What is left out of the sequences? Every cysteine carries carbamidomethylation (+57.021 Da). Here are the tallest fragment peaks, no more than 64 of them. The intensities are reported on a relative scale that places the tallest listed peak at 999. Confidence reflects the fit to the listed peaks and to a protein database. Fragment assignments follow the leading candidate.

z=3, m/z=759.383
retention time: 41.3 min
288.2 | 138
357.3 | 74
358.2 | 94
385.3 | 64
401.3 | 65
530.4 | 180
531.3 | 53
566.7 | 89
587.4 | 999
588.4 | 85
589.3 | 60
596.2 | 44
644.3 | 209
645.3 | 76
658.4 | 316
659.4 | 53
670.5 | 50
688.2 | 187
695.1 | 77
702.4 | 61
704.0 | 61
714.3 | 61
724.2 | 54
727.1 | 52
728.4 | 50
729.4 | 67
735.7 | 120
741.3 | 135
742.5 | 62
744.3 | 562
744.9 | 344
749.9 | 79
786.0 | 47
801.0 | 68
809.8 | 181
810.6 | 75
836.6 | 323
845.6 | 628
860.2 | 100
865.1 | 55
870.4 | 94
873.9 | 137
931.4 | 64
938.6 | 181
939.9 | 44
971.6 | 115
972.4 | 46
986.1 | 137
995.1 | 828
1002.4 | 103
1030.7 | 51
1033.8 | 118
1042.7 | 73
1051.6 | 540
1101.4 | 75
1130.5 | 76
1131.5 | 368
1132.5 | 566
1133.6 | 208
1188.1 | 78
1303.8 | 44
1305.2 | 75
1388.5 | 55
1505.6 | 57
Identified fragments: 288.2 -> y(2), 401.3 -> y(3), 530.4 -> y(4), 531.3 -> y(4)+i, 587.4 -> y(5), 588.4 -> y(5)+i, 644.3 -> b(13)-H2O²⁺, 658.4 -> y(6), 659.4 -> y(6)+i, 688.2 -> b(6), 704.0 -> b(14)²⁺, 728.4 -> b(7)-NH3, 744.3 -> b(15)-H2O²⁺, 786.0 -> y(16)-H2O²⁺, 801.0 -> b(16)-H2O²⁺, 809.8 -> b(16)²⁺, 836.6 -> b(17)-H2O²⁺, 845.6 -> b(17)²⁺, 860.2 -> b(8), 865.1 -> b(18)-H2O²⁺, 870.4 -> y(8), 873.9 -> b(18)²⁺, 938.6 -> b(19)²⁺, 971.6 -> y(9), 986.1 -> b(20)-H2O²⁺, 995.1 -> b(20)²⁺, 1042.7 -> b(21)-H2O²⁺, 1051.6 -> b(21)²⁺, 1101.4 -> b(11)-H2O, 1388.5 -> b(14)-H2O, 1505.6 -> b(15)
Best hit: TQDDEVGDGTTSVTVLAGELLR
Match probability: 99%
Backbone bonds with an ion: 11 of 21
Protein: CCT-beta (Tb11.42.0003, Q386W9)
Location: 89-110
Protein's organism: Trypanosoma brucei

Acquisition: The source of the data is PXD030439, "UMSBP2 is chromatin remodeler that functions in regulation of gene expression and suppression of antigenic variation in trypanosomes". Organism(s): Trypanosoma brucei. The sample: material: cell lysate; treatment: affinity pull-down with TbUMSBP2 bait; extract: high-salt eluate, SDS-PAGE gel band, tryptic digest. The protein sample was treated with trypsin for digestion. Acquired on LTQ Orbitrap with CID. Fragment masses are of low resolution, good to about 0.5 m/z.